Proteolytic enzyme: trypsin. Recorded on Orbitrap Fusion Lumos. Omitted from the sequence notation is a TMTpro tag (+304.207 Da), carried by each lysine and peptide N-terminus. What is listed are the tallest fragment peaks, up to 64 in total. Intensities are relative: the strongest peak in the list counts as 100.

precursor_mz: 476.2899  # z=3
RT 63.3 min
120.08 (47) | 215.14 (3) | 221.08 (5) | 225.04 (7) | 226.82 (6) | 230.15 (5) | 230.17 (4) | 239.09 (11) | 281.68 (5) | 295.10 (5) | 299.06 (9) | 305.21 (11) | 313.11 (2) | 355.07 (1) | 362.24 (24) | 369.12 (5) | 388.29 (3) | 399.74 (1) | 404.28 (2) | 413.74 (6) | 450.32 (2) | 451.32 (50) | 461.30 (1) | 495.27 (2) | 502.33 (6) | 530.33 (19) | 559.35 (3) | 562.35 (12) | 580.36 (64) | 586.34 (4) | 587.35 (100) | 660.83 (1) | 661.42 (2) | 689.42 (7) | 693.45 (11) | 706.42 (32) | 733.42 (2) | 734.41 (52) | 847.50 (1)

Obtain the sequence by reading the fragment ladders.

Converting the precursor at m/z 476.2899 (3+) to neutral mass gives 1425.848 Da.

With water plus a proton (19.018) as the starting point, the y ladder from the C-terminus reads:
y1 451.32: +432.30 = K(+304.21)
y2 580.36: +129.04 = E
y3 693.45: +113.09 = L/I
Spacing between the final y ion and MH+: 733.41 = a gap, not read here

For the b series, read from the N-terminus and start from a proton (1.007):
b1 362.24: +361.23 = G with the terminal +304.21
b3 530.33: +168.09 = a gap that could be A + P
b4 587.35: +57.02 = G
b5 734.41: +147.06 = F
b6 847.50: +113.09 = L/I
Beyond the last b ion, up to the whole peptide (MH+, less water): 561.34 = a gap that could be E + K(+304.21)

Together the steps give G(168.09 Da)GFLEK, with each open stretch written as its mass. L is written for L/I.

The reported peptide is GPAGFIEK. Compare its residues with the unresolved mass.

Gap 168.09 -> PA (168.090)
Peptide mass: 1425.848 Da (calculated).

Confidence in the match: 0.99
Labelled peaks: immonium F = 120.08 | y2-H2O 2+ = 281.68 | tag ion = 305.21 | b1 = 362.24 | y1 = 451.32 | a3 = 502.33 | b3 = 530.33 | a4 = 559.35 | y2-H2O = 562.35 | y2 = 580.36 | b4 = 587.35 | y3 = 693.45 | a5 = 706.42 | b5 = 734.41 | b6 = 847.50